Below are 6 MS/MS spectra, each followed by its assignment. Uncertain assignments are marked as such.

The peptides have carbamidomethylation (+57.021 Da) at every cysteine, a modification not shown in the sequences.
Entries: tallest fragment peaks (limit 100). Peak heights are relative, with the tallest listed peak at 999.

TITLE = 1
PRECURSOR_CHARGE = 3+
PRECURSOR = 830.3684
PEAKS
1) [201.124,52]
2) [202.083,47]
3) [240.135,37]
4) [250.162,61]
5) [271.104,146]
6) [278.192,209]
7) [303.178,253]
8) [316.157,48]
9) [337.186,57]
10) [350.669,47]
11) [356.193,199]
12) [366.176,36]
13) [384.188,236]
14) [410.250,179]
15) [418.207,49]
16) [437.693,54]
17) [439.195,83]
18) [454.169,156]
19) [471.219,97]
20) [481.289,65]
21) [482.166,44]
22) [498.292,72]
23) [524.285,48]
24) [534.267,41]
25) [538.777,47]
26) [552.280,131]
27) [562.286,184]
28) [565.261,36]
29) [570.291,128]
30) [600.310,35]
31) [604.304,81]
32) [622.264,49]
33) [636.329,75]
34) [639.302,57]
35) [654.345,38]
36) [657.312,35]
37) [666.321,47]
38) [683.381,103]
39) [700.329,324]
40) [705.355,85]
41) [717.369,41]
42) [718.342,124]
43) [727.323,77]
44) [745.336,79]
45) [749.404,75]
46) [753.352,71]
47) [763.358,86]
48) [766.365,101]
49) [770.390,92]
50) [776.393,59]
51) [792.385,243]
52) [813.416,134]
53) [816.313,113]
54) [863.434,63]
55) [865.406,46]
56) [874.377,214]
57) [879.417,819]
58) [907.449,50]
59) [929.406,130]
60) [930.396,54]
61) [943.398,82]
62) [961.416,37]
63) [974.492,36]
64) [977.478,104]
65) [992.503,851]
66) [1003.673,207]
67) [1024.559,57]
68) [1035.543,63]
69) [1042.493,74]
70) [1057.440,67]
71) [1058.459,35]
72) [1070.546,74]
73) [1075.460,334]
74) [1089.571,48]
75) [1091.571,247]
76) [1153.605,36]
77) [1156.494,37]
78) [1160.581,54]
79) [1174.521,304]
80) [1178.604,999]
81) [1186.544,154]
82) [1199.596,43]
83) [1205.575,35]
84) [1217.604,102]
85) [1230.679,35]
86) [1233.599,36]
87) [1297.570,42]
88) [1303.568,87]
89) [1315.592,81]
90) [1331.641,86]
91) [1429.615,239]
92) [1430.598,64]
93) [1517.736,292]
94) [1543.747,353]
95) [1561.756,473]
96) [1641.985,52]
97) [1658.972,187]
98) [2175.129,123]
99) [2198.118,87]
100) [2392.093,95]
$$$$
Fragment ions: {"562.29": "y4+", "816.31": "y6+ +SS[Phospho]", "929.41": "y7+ +I", "1042.49": "y8+ +I", "565.26": "y9++ +S", "1186.54": "y10+ +G", "1315.59": "y11+ +E", "250.16": "b2+ +R[Label:13C(6)]S", "745.34": "b7+", "874.38": "b8+ +E", "437.69": "b8++", "961.42": "b9+ +S", "1075.46": "b10+ +N", "1174.52": "b11+ +V", "1303.57": "b12+ +E", "498.29": "y4-CH4SO+", "316.16": "y5-H3PO4++", "718.34": "y6-H3PO4+", "865.41": "y7-CH4SO+", "1217.60": "y11-H3PO4+", "1297.57": "y11-H2O+", "1517.74": "y14-H3PO4+", "534.27": "b6-H3PO4+", "727.32": "b7-H2O+", "776.39": "b8-H3PO4+", "863.43": "b9-H3PO4+", "943.40": "b9-H2O+", "977.48": "b10-H3PO4+", "1057.44": "b10-H2O+", "1156.49": "b11-H2O+", "538.78": "b11-H3PO4++", "1205.58": "b12-H3PO4+", "1429.62": "b14-H2O+", "1430.60": "b14-NH3+"}
Interpretation: R[Label:13C(6)]SS[Phospho]AGSLESNVEGSIISS[Phospho]PHM[Oxidation]R[Label:13C(6)]
Confidence: possible
Competing matches: R[Label:13C(6)]SSAGS[Phospho]LESNVEGSIISS[Phospho]PHM[Oxidation]R[Label:13C(6)] [unlikely]; R[Label:13C(6)]S[Phospho]SAGSLESNVEGSIISS[Phospho]PHM[Oxidation]R[Label:13C(6)] [unlikely]
The fragments leave the site open.
Protein's organism: Homo sapiens | Precursor neutral mass: 2488.083 Da

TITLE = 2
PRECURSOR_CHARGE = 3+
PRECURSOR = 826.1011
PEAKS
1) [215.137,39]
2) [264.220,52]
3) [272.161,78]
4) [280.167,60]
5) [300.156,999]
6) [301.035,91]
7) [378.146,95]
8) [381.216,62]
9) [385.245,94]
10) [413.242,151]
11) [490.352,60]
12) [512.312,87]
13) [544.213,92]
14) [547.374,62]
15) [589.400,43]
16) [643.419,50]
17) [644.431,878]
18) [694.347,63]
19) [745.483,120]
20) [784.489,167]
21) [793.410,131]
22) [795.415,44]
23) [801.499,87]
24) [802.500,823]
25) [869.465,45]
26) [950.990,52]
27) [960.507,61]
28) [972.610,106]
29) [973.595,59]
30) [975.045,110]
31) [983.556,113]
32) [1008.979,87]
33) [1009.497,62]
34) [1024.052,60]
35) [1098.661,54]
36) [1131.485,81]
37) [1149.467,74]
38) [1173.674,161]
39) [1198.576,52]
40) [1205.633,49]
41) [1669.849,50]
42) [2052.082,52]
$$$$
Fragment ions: {"264.22": "y2+ +LK[Label:2H(4)]", "547.37": "y5+ +PSV", "644.43": "y6+ +P", "745.48": "y7+ +T", "802.50": "y8+ +G", "972.61": "y10+ +GI", "1173.67": "y13+ +GGS", "300.16": "b3+ +GEL", "413.24": "b4+ +I", "784.49": "y8-H2O+", "1098.66": "y12-H2O+", "983.56": "y21-H3PO4++", "1205.63": "b12-H3PO4+", "272.16": "a3+", "385.25": "a4+", "378.15": "internal PIS[Phospho]", "381.22": "internal PPSV"}
Interpretation: GELIPIS[Phospho]PSTEVGGSGIGTPPSVLK[Label:2H(4)]
Confidence: likely
Competing matches: GELIPISPS[Phospho]TEVGGSGIGTPPSVLK[Label:2H(4)] [unlikely]; GELIPISPST[Phospho]EVGGSGIGTPPSVLK[Label:2H(4)] [unlikely]
The fragments leave the site open.
Protein's organism: Homo sapiens | Precursor neutral mass: 2475.281 Da

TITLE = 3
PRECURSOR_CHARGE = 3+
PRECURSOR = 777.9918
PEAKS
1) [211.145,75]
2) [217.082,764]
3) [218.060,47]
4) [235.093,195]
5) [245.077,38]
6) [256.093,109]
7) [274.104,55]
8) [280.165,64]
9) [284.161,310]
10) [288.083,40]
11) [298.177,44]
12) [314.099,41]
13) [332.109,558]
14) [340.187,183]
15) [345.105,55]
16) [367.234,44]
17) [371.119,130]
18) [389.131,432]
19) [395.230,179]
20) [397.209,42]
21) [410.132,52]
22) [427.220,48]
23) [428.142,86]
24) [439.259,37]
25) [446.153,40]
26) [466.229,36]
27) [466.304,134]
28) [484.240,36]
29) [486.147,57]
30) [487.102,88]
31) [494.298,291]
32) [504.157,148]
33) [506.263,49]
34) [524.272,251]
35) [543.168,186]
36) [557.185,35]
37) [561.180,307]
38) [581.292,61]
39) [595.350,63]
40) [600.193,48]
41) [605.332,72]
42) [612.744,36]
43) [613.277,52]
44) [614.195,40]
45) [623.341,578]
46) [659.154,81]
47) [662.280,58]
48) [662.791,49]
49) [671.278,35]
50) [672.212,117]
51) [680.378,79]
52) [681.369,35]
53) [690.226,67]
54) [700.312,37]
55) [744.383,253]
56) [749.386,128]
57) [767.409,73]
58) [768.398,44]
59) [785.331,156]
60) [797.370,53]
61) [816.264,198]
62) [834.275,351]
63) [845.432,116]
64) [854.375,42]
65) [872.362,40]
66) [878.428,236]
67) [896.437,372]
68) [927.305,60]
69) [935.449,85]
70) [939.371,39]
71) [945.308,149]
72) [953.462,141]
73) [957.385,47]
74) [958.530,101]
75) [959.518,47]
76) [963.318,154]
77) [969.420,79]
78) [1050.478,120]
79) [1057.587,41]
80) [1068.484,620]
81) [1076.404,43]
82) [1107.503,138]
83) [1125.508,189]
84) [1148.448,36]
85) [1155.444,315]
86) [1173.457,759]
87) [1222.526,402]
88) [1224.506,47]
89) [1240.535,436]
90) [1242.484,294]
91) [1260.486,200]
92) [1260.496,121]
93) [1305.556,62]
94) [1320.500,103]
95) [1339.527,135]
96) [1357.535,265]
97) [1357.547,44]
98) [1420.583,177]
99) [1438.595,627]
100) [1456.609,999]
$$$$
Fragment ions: {"744.38": "y6+", "845.43": "y7+ +T", "1057.59": "y9+ +VL", "218.06": "b2+ +GC", "614.20": "b6-H3PO4+"}
Interpretation: GCDS[Phospho]PDPDTSYVLTPHTEEK[Label:2H(4)]
Confidence: unlikely
Competing matches: GCDSPDPDTSY[Phospho]VLTPHTEEK[Label:2H(4)] [unlikely]; GCDSPDPDTS[Phospho]YVLTPHTEEK[Label:2H(4)] [unlikely]
The fragments leave the site open.
Precursor neutral mass: 2330.954 Da

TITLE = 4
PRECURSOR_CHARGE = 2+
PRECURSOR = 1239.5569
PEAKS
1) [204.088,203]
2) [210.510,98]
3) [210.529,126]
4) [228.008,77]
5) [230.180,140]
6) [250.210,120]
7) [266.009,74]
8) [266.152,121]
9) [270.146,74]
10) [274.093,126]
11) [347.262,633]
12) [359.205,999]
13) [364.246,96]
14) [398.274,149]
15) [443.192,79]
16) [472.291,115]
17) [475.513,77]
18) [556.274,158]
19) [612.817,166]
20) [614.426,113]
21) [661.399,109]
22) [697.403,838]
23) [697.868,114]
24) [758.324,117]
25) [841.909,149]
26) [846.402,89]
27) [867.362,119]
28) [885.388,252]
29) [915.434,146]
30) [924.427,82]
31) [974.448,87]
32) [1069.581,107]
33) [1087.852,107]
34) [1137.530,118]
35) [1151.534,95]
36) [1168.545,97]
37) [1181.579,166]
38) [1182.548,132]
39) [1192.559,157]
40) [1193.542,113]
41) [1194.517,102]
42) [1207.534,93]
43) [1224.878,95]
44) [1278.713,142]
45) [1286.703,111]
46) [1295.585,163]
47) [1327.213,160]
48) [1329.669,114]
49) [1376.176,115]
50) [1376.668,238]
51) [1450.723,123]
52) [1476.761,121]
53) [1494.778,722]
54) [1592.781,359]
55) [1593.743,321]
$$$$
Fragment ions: {"359.21": "y3+ +PSR", "472.29": "y4+ +L", "697.40": "y6+ +PQ", "1151.53": "y9+ +WTS[Phospho]", "1295.59": "y11+ +GS", "443.19": "b5+", "1182.55": "b12+", "1494.78": "y14-H3PO4+", "867.36": "b9-H2O+"}
Interpretation: AEGGQGEQQPLSGSWTS[Phospho]PQLPSR via the M+1 peak
Confidence: probable
Protein's organism: Homo sapiens | Precursor neutral mass: 2477.099 Da (M+1 peak)

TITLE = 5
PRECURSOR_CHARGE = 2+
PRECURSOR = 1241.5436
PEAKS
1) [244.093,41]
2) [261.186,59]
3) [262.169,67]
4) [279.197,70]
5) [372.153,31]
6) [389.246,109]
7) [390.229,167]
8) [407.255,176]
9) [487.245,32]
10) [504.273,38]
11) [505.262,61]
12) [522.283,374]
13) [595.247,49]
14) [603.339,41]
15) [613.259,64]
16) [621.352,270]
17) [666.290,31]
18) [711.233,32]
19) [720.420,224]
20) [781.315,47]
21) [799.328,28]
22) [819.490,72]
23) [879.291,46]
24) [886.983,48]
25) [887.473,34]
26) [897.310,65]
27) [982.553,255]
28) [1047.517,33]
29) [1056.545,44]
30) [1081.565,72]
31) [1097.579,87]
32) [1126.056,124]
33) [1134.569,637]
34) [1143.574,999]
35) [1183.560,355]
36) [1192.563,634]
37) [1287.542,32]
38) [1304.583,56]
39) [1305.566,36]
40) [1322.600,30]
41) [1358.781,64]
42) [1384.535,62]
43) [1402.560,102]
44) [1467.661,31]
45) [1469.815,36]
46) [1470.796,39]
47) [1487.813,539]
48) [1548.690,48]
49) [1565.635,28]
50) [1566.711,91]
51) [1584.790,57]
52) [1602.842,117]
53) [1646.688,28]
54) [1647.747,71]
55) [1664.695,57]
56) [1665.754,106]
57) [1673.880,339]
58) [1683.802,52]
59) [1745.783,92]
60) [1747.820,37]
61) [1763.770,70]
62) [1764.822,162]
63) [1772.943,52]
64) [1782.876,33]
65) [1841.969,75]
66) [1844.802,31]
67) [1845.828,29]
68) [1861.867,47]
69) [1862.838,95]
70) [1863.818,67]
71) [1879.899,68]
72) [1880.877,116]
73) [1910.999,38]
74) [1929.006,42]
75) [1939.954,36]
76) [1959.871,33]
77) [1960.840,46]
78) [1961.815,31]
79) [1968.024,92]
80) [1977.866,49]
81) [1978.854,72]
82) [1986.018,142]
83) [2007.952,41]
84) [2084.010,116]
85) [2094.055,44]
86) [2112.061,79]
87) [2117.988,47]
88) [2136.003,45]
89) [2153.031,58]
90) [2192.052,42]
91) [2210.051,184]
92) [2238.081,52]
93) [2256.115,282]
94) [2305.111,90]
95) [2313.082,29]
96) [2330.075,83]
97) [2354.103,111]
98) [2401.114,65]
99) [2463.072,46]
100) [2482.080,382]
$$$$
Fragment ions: {"279.20": "y2+ +QK[Label:2H(4)]", "407.26": "y3+ +Q", "522.28": "y4+ +D", "621.35": "y5+ +V", "720.42": "y6+ +V", "819.49": "y7+ +V", "982.55": "y8+ +Y", "1097.58": "y9+ +D", "1358.78": "y11+ +R[Label:13C(6)]V", "1487.81": "y12+ +E", "1602.84": "y13+ +D", "1673.88": "y14+ +A", "1772.94": "y15+ +V", "886.98": "y15++", "1939.95": "y16+ +S[Phospho]", "2084.01": "y18+ +GS", "261.19": "y2-H2O+", "262.17": "y2-NH3+", "389.25": "y3-H2O+", "390.23": "y3-NH3+", "504.27": "y4-H2O+", "505.26": "y4-NH3+", "603.34": "y5-H2O+", "1469.82": "y12-H2O+", "1470.80": "y12-NH3+", "1841.97": "y16-H3PO4+", "1929.01": "y17-H3PO4+", "1986.02": "y18-H3PO4+", "2153.03": "y19-H2O+", "2210.05": "y20-H2O+", "711.23": "b8-H3PO4+", "1287.54": "b13-H3PO4+", "1402.56": "b14-H3PO4+", "1565.64": "b15-H3PO4+", "1664.70": "b16-H3PO4+", "1763.77": "b17-H3PO4+", "1862.84": "b18-H3PO4+", "1977.87": "b19-H3PO4+", "1192.56": "prec-H3PO4++", "2482.08": "prec+", "244.09": "internal DQ", "372.15": "internal DQQ", "1978.85": "b19-H3PO4+ isotope"}
Interpretation: S[Phospho]SGSGSS[Phospho]VADER[Label:13C(6)]VDYVVVDQQK[Label:2H(4)]
Confidence: possible
Competing matches: SSGS[Phospho]GSS[Phospho]VADER[Label:13C(6)]VDYVVVDQQK[Label:2H(4)] [unlikely]; SS[Phospho]GSGSS[Phospho]VADER[Label:13C(6)]VDYVVVDQQK[Label:2H(4)] [unlikely]; SSGS[Phospho]GS[Phospho]SVADER[Label:13C(6)]VDYVVVDQQK[Label:2H(4)] [unlikely]
The fragments leave the site open.
Protein's organism: Homo sapiens | Precursor neutral mass: 2481.073 Da

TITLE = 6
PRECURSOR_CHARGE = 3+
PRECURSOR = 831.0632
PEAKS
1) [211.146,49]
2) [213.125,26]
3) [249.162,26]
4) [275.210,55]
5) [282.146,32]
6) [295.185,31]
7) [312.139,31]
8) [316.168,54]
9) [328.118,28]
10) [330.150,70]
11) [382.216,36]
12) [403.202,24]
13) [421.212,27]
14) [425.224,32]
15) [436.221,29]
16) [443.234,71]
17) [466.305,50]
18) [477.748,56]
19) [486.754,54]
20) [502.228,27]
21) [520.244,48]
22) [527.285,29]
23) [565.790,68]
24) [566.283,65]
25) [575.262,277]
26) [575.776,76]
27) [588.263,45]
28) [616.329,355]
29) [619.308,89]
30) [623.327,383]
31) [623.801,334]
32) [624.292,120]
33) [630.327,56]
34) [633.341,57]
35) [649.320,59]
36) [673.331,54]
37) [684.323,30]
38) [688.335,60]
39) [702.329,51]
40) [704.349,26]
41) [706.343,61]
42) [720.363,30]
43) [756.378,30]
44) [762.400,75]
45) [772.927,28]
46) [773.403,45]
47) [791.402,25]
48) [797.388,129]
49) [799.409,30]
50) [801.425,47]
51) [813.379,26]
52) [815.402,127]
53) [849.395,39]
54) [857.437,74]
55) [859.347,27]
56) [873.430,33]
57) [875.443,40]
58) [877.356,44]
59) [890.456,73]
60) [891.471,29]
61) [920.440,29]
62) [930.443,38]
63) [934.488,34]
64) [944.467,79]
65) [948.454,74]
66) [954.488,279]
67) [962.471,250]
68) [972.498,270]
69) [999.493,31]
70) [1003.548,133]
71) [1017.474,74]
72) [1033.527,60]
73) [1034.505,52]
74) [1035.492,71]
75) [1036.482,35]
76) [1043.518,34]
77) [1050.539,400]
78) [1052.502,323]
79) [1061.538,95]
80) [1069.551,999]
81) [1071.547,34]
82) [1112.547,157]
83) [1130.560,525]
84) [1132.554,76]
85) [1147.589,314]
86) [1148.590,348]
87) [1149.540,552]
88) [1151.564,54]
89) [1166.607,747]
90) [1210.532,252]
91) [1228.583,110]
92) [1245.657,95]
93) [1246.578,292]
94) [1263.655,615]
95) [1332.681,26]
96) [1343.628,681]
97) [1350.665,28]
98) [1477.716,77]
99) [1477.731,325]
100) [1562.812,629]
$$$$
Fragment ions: {"295.19": "y2+ +NR[Label:13C(6)]", "382.22": "y3+ +S", "616.33": "y5+ +PH", "875.44": "y8+ +TAS", "972.50": "y9+ +P", "486.75": "y9++", "1069.55": "y10+ +P", "1166.61": "y11+ +P", "1263.66": "y12+ +P", "211.15": "b2+ +IP", "443.23": "b4+ +MT", "815.40": "b8+", "962.47": "b9+ +F", "1061.54": "b10+ +V", "857.44": "y8-H2O+", "954.49": "y9-H2O+", "477.75": "y9-H2O++", "1148.59": "y11-H2O+", "1245.66": "y12-H2O+", "1332.68": "y13-H3PO4+", "425.22": "b4-H2O+", "623.33": "b6-H2O+", "797.39": "b8-H2O+", "944.47": "b9-H2O+", "1130.56": "b11-H3PO4+", "1210.53": "b11-H2O+", "312.14": "internal PMT-H2O", "330.15": "internal PMT", "421.21": "internal SSFV", "520.24": "internal PTSSF", "619.31": "internal PTSSFV"}
Interpretation: IPMTPTSSFVS[Phospho]PPPPTASPHSNR[Label:13C(6)]
Confidence: probable
Competing matches: IPMTPTSSFVSPPPPTAS[Phospho]PHSNR[Label:13C(6)] [unlikely]
The fragments leave the site open.
Protein's organism: Homo sapiens | Precursor neutral mass: 2490.168 Da

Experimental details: The specimen is from Homo sapiens. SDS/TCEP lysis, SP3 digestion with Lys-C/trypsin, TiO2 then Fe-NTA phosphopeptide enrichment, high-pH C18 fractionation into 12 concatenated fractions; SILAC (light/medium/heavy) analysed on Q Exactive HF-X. The digestion used trypsin. Instrument of acquisition: Q Exactive HF-X. Multiply charged fragments may be listed at their singly charged m/z, since the data were charge-deconvoluted.